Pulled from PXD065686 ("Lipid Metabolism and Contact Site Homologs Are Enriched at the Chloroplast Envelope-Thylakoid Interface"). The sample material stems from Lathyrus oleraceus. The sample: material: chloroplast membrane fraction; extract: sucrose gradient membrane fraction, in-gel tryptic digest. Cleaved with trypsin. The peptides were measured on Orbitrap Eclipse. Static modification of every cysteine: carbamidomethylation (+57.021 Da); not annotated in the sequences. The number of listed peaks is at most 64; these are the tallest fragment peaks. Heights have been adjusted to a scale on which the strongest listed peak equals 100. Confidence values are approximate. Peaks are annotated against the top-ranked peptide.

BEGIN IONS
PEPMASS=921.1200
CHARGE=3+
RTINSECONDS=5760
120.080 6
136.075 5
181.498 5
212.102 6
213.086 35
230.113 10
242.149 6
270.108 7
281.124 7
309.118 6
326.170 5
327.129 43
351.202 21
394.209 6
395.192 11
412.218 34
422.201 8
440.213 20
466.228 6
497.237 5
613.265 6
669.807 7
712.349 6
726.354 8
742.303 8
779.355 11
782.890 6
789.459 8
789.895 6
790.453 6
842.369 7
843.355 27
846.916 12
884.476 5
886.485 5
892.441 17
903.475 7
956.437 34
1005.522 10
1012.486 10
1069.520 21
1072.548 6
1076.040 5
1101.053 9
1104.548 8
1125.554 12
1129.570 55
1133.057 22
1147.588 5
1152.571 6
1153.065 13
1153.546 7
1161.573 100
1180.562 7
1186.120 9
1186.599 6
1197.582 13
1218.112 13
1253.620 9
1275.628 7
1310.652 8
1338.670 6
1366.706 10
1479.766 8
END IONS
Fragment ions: y3 = 351.202, y4 = 466.228, y5 = 613.265, y6 = 742.303, y7 = 843.355, y8 = 956.437, y9 = 1069.520, y10 = 1197.582, y11 = 1310.652, y19++ = 1076.040, y20++ = 1104.548, y21++ = 1133.057, y22++ = 1161.573, y23++ = 1218.112, y24++ = 1275.628, b3 = 212.102, b4 = 327.129, b5 = 440.213, b6 = 497.237, b15++ = 669.807, b16++ = 726.354, b17++ = 782.890, b18++ = 846.916, y7-CH4SO = 779.355, y8-CH4SO = 892.441, y9-CH4SO = 1005.522, y10-NH3 = 1180.562, y20-CH4SO++ = 1072.548, y22-CH4SO++ = 1129.570, y22-H2O++ = 1152.571, y22-NH3++ = 1153.065, y23-CH4SO++ = 1186.120, b4-H2O = 309.118, b5-H2O = 422.201, a5 = 412.218, int. PD = 213.086, int. LQ = 242.149, int. GPD = 270.108, int. PDI = 326.170, imm(F) = 120.080
Potential peptides:
- GGPDIGGGGAEREQGLLQILTEM[Oxidation]DGFK (confident)
Modifications: oxidation on M23 | Calculated monoisotopic mass: 2760.3389 Da | Error: -0.2 ppm | Explained intensity: 78% | Bond coverage: 16 of 26 | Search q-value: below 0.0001 | Precursor neutral mass: 2760.338 Da | Stretches of unproven order: G1-P3, G9-G15, G25-K27